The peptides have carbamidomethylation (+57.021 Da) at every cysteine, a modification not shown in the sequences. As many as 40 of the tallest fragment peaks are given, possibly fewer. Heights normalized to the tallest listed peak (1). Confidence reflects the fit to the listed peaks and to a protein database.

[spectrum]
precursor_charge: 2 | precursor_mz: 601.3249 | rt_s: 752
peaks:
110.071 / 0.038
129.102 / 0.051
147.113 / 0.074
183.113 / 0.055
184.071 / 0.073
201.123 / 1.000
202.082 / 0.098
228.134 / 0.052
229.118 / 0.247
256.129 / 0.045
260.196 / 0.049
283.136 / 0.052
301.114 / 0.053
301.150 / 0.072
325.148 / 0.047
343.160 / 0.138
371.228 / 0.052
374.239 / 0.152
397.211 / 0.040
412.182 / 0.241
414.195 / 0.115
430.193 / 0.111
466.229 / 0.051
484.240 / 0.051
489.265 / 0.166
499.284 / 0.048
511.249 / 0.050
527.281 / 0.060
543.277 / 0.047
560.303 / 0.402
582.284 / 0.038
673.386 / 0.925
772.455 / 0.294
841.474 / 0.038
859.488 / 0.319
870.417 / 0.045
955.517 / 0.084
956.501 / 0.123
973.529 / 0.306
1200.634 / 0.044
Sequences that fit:
* DLNSVLADNLK (99%)
Precursor error: +0.2 ppm
Matched intensity: 90%
Bonds covered: 9 of 10
Measured neutral mass: 1200.635 Da
Assigned peaks:
147.113: y1
260.196: y2
374.239: y3
489.265: y4
560.303: y5
673.386: y6
772.455: y7
859.488: y8
973.529: y9
229.118: b2
343.160: b3
430.193: b4
129.102: y1-H2O
543.277: y5-NH3
841.474: y8-H2O
955.517: y9-H2O
956.501: y9-NH3
325.148: b3-H2O
412.182: b4-H2O
511.249: b5-H2O
201.123: a2
184.071: int(NS-H2O)
202.082: int(NS)
228.134: int(LN)
301.114: int(ADN)
301.150: int(NSV)
371.228: int(SVLA)
414.195: int(LADN)

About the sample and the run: Enzymatic digestion was performed using trypsin. Acquired on Orbitrap Fusion Lumos.